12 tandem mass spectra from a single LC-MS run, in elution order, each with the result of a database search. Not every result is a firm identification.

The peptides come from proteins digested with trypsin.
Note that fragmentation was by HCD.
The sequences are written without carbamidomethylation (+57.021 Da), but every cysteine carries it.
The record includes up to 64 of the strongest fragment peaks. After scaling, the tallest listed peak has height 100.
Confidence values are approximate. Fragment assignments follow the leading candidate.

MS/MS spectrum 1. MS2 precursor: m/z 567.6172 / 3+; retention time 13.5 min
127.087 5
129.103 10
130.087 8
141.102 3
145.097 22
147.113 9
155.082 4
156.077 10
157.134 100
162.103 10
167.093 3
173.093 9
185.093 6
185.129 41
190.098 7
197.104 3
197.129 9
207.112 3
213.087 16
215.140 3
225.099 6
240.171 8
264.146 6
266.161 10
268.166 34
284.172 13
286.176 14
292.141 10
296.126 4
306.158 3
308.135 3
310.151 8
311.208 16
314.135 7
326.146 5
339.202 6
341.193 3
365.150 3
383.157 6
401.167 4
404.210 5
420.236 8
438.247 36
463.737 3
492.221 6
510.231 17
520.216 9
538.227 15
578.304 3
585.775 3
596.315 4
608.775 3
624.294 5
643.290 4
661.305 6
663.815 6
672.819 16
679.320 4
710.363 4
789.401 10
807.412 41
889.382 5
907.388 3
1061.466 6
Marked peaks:
127.087: internal PG-CO
129.103: y1-H2O
130.087: y1-NH3
145.097: internal TA-CO
147.113: y1
155.082: internal PG
157.134: a2
173.093: internal TA
185.093: internal PD-CO
185.129: b2
197.104: internal SH-CO
197.129: internal LT-H2O
213.087: internal PD
215.140: internal LT
225.099: internal SH
266.161: y2-H2O
268.166: b3-H2O
284.172: y2
286.176: b3
292.141: internal PGH
296.126: internal PDT-H2O
308.135: internal TSH-H2O
314.135: internal PDT
326.146: internal TSH
339.202: b4-H2O
341.193: y3
401.167: internal PDTS
404.210: y8^2
420.236: y4-H2O
438.247: y4
463.737: y9-H2O^2
538.227: internal PDTSH
578.304: y6-H2O
596.315: y6
624.294: y12^2
663.815: y13-H2O^2
672.819: y13^2
710.363: y7
789.401: y8-H2O
807.412: y8
Hits: {"ALTAPDTSHPNGTPGHK": 0.99}

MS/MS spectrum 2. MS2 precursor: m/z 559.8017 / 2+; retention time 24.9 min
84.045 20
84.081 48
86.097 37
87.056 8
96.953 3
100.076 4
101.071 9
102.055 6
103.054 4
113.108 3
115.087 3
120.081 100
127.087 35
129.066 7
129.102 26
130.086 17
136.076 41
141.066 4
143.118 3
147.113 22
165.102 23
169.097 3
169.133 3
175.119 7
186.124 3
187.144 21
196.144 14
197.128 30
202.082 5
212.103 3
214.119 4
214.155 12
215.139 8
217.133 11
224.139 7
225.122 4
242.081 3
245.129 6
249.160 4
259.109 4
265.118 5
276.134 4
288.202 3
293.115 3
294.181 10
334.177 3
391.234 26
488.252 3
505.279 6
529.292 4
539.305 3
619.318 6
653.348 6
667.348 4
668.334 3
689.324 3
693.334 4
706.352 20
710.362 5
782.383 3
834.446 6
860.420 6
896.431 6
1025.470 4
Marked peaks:
84.081: K-NH3 immonium
86.097: L/I immonium
87.056: N immonium
120.081: F immonium
129.102: y1-H2O
130.086: y1-NH3
147.113: y1
169.097: b2-NH3
186.124: b2
488.252: y4-NH3
505.279: y4
619.318: y5
Hits: {"KGISNNFNPK": 0.40}

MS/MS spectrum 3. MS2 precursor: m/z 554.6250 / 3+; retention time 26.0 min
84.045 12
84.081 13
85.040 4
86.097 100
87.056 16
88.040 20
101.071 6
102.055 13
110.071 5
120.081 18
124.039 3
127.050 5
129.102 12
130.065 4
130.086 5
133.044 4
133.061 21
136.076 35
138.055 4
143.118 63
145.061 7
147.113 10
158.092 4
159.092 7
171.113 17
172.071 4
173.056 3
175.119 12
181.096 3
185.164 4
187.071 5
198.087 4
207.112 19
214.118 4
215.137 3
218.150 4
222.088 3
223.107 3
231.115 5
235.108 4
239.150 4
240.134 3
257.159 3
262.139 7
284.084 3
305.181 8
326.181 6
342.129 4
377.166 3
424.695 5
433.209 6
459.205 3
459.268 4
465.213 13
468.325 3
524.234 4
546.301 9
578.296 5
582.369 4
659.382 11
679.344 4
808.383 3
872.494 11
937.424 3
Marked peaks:
84.045: Q-NH3 immonium
84.081: K-NH3 immonium
86.097: L/I immonium
87.056: N immonium
88.040: D immonium
101.071: Q immonium
120.081: b2-NH3^2
129.102: y1-H2O
130.086: y1-NH3
147.113: y1
239.150: b2-NH3
262.139: y2
377.166: y3
424.695: y8-NH3^2
433.209: y8^2
468.325: b4
524.234: y4
582.369: b5
808.383: y7
Hits: {"VRIVNSQGNAVFDDK": 0.99}
Looks chimeric with: AYGGVLSGGAVR [z=2] - y1 175.119, b2 235.108, y5 459.268, y6 546.301, y7 659.382, y10 872.494

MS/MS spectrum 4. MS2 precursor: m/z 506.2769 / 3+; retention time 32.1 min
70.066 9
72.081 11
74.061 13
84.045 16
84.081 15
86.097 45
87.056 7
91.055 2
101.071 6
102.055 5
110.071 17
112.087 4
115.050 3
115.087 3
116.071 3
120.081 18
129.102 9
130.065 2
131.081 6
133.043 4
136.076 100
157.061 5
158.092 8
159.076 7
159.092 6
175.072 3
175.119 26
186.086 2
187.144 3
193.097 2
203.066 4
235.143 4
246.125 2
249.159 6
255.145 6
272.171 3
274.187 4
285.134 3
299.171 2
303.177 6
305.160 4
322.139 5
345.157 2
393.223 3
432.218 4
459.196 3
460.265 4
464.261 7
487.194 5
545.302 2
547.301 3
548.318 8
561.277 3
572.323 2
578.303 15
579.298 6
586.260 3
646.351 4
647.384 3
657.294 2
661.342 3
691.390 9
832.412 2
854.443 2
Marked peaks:
72.081: V immonium
74.061: T immonium
84.045: E-H2O immonium
84.081: K-NH3 immonium
86.097: L/I immonium
101.071: Q immonium
102.055: E immonium
112.087: R-NH3 immonium
133.043: C(cam) immonium
158.092: y1-NH3
175.119: y1
303.177: y2
345.157: internal IAC
432.218: y3
545.302: y4
572.323: b5
646.351: y5
832.412: y7
854.443: b8-NH3
Hits: {"KVIACIGETLEQR": 0.99}
Looks chimeric with: SDFHVAAQNSWVR [z=3] - b2 203.066, y2 274.187, y3 460.265, b4 487.194, y4 547.301, b5 586.260, b6 657.294, y5 661.342

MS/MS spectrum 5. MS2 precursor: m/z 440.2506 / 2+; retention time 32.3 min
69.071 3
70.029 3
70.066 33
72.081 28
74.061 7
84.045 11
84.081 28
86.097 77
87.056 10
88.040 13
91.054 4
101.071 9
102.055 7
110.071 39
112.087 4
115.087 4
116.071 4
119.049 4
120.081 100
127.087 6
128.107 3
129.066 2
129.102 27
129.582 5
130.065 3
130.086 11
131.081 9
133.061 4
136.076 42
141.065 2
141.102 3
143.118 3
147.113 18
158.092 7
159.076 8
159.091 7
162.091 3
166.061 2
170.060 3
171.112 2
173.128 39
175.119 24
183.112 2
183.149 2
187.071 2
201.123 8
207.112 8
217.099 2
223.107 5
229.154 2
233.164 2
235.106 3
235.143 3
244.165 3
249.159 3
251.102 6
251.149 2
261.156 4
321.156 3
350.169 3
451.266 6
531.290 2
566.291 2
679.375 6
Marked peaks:
72.081: V immonium
74.061: a1
86.097: L/I immonium
88.040: D immonium
112.087: R-NH3 immonium
136.076: Y immonium
158.092: y1-NH3
173.128: a2
175.119: y1
183.112: b2-H2O
201.123: b2
321.156: y2-NH3
451.266: y3
566.291: y4
679.375: y5
Hits: {"TVLDIYR": 0.20, "TVIDIYR": 0.20}

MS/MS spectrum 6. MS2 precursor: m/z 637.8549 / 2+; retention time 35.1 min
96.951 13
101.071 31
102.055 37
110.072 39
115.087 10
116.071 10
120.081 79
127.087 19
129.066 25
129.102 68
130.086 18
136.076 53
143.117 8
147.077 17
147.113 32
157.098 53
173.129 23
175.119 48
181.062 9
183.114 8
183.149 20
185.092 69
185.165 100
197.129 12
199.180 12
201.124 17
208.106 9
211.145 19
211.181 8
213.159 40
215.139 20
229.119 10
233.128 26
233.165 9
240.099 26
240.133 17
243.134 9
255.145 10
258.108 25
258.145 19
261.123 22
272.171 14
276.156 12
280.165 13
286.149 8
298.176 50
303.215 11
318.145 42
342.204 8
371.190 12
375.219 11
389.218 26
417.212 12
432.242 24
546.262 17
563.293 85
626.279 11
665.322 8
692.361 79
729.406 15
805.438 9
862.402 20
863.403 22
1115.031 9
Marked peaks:
101.071: Q immonium
102.055: E immonium
129.102: y1-H2O
130.086: y1-NH3
136.076: Y immonium
147.113: y1
185.165: a2
213.159: b2
258.145: y2-H2O
276.156: y2
318.145: internal PYG
342.204: b3
371.190: internal LEQ
375.219: y3
417.212: internal PYGV
432.242: y4
692.361: y6
805.438: y7
Hits: {"VLEQIPYGVEK": 0.99}

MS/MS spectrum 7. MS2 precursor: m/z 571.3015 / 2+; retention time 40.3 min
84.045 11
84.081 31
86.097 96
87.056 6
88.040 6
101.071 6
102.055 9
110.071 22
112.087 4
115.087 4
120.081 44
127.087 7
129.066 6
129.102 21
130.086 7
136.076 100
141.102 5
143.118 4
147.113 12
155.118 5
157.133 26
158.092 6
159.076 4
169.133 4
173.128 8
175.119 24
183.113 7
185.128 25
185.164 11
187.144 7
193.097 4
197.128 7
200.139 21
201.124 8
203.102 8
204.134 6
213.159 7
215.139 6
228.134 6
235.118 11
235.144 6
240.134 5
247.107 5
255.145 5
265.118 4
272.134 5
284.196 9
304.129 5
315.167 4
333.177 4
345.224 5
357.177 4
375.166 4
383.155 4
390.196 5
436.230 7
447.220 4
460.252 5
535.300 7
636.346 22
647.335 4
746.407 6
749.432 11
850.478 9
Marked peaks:
86.097: L/I immonium
87.056: N immonium
101.071: a2
112.087: R-NH3 immonium
120.081: F immonium
129.066: b2
136.076: Y immonium
158.092: y1-NH3
173.128: internal TV-CO
175.119: y1
183.113: internal TV-H2O
187.144: internal TL-CO
197.128: internal TL-H2O
201.124: internal TV
215.139: internal TL
247.107: internal YT-H2O
265.118: internal YT
272.134: y2-NH3
375.166: b4-H2O
436.230: y3
535.300: y4
636.346: y5
749.432: y6
850.478: y7
Hits: {"AGYTLTVFNR": 0.99}
Looks chimeric with: AIVIVTVNEGK [z=2] - y1 147.113, b2 185.128, y2 204.134, b3 284.196, y3 333.177, y4 447.220, y6 647.335, y7 746.407

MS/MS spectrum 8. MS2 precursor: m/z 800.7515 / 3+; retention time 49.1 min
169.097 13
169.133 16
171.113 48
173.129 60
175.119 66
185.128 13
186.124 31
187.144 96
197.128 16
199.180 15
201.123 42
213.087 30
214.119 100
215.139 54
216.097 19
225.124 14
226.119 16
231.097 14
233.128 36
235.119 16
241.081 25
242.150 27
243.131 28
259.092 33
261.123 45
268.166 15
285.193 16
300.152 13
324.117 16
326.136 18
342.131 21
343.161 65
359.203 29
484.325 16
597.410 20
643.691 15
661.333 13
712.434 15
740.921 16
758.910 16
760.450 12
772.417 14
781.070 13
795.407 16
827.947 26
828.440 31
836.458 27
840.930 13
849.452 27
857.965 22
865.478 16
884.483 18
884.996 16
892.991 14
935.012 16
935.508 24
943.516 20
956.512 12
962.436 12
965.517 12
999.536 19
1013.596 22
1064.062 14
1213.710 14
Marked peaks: -
Hits: no reliable match

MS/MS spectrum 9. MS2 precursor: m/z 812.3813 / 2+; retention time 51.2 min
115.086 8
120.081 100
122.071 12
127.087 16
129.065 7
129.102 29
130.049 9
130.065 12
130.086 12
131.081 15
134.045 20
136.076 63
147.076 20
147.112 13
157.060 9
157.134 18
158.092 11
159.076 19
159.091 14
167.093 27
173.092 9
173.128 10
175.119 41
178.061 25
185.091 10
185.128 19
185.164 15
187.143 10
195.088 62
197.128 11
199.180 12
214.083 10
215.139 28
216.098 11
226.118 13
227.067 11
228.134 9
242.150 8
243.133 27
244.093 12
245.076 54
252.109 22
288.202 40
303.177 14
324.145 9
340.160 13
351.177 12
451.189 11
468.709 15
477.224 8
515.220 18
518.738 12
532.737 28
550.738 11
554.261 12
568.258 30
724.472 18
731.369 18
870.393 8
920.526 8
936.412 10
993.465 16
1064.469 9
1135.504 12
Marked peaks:
120.081: F immonium
134.045: y1
159.091: W immonium
167.093: a2
195.088: b2
245.076: y2-H2O
252.109: b3
351.177: b4
468.709: b8^2
532.737: b9^2
568.258: b10^2
936.412: b8
1064.469: b9
1135.504: b10
Hits: {"GHGVWHFDQALLED": 0.99}

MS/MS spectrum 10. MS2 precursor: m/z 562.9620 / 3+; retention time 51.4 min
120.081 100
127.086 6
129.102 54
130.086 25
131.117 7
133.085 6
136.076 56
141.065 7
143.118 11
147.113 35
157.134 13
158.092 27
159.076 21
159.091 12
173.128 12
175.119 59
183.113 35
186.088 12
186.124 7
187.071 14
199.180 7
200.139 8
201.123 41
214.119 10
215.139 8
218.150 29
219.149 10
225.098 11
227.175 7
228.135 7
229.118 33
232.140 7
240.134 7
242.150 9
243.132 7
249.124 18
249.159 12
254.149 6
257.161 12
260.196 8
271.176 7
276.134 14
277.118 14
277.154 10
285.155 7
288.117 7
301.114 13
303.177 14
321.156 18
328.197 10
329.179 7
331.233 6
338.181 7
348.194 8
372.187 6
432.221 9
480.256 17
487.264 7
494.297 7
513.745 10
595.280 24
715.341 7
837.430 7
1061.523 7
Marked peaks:
120.081: F immonium
129.102: y1-H2O
130.086: y1-NH3
147.113: y1
186.088: internal AGG
200.139: y2-H2O
201.123: a2
214.119: internal GGV
218.150: y2
229.118: b2
285.155: internal AGGV
301.114: internal DAGG
329.179: y3-H2O
338.181: internal LSH
837.430: y7
1061.523: y9
Hits: {"LDAGGVLSHTFELEAK": 0.90}

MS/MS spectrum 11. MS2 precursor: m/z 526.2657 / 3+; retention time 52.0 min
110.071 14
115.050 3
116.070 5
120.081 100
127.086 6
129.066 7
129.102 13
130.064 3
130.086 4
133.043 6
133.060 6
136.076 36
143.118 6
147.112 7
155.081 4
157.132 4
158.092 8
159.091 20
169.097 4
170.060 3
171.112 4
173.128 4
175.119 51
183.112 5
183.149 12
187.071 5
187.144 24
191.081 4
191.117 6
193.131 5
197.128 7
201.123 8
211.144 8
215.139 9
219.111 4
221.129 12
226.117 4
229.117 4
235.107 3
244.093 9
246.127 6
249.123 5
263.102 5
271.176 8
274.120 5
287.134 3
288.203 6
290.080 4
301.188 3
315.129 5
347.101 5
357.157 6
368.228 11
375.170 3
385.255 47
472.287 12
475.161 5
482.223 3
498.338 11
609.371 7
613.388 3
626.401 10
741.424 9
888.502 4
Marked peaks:
115.050: internal GG
120.081: F immonium
129.066: b2
133.043: C(cam) immonium
158.092: a3
175.119: y1
183.149: internal LP-CO
187.071: internal GE
187.144: internal LT-CO
193.131: y3^2
197.128: internal LT-H2O
211.144: internal LP
215.139: internal LT
221.129: internal TF-CO
235.107: internal FD-CO
244.093: internal DQ
246.127: internal CL-CO
249.123: internal TF
263.102: internal FD
271.176: y2-NH3
274.120: internal CL
287.134: a4
288.203: y2
290.080: internal EC
315.129: b4
347.101: internal GEC
357.157: internal CLT-H2O
368.228: y3-NH3
375.170: internal CLT
385.255: y3
475.161: b5
498.338: y4
609.371: y5-NH3
626.401: y5
741.424: y6
Hits: {"AGGECLTFDQLPLR": 0.99}

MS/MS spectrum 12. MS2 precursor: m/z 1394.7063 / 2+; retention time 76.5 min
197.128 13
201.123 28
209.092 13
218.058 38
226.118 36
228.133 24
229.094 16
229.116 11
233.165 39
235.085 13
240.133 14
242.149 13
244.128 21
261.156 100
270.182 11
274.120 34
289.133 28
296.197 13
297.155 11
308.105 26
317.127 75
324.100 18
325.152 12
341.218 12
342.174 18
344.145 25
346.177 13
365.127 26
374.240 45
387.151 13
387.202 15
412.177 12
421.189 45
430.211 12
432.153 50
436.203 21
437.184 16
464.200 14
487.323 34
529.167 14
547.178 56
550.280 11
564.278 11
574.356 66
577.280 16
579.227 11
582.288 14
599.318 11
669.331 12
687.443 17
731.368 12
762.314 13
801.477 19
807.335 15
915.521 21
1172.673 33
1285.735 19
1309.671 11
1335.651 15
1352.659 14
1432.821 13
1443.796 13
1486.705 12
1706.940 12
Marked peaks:
233.165: a2
244.128: y2-NH3
261.156: b2
317.127: internal CGV
341.218: internal LLN
342.174: internal LNN
344.145: internal DDI
365.127: internal FCG
374.240: y3
387.151: internal GVDD
421.189: b3
432.153: internal CGVD
437.184: internal IYC
487.323: y4
574.356: y5
577.280: b5
687.443: y6
801.477: y7
807.335: b7
915.521: y8
1172.673: y11
1285.735: y12
1432.821: y13
Hits: {"LFCGVDDIYCLFLGSLNNLSLLNK": 0.99}